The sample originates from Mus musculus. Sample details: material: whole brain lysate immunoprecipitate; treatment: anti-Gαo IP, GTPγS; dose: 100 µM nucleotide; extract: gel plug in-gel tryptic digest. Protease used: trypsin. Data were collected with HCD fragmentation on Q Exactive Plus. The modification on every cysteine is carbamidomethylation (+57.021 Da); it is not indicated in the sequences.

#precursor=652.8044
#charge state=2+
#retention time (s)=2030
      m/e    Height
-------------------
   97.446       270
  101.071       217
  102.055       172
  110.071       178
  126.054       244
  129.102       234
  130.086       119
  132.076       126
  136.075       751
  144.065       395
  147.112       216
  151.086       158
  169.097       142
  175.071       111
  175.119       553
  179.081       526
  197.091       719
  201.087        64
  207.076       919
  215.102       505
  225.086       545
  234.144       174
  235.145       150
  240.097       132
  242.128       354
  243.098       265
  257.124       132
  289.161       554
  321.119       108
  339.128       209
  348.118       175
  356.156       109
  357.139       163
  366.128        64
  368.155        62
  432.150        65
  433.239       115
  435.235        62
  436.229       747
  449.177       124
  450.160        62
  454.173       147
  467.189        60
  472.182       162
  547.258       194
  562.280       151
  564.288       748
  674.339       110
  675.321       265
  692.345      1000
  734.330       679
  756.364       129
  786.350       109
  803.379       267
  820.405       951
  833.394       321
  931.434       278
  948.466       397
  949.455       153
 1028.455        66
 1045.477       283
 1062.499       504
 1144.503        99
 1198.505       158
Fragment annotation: y1 at 175.119, y2 at 289.161, y3 at 436.229, y4 at 564.288, y5 at 692.345, y6 at 820.405, y7 at 948.466, y8 at 1062.499, b2 at 243.098, b3 at 357.139, y4-NH3 at 547.258, y5-NH3 at 675.321, y6-NH3 at 803.379, y7-NH3 at 931.434, y8-NH3 at 1045.477, b2-H2O at 225.086, b3-H2O at 339.128, b4-H2O at 467.189, a1 at 144.065, a2 at 215.102, internal-QQ at 257.124, Q immonium at 101.071, E immonium at 102.055
Interpretation: [+42.0106]-EANQQQQFNR (likely, 75%)
Neutral mass: 1303.594 Da